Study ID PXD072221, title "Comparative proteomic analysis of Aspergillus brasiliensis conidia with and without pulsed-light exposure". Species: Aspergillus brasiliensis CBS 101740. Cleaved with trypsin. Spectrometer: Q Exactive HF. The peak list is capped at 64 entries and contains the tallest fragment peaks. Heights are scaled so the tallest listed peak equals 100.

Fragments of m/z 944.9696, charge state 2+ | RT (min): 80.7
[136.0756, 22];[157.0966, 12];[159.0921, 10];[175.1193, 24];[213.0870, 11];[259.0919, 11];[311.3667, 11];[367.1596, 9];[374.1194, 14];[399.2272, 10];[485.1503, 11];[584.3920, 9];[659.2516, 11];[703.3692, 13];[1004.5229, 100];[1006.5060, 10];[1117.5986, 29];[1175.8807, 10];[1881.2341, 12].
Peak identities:
y6: 703.37
y9 +PGF: 1004.52
y10 +L: 1117.60
b2 +GV: 157.10
b6: 659.25
int(EE): 259.09
int(EED): 374.12
Leading candidate: GVEEEDILPGFVLC[Carbamidomethyl]SPK - 90%
Calculated mass: 1887.9288 Da | Mass error: -2.2 ppm | Share of listed intensity explained: 56% | Backbone bonds with an ion: 5 of 16 | Protein's organism: Aspergillus brasiliensis | Precursor neutral mass: 1887.925 Da | Residues the ladder does not order: G1-V2, E3-D6, P9-F11, V12-K17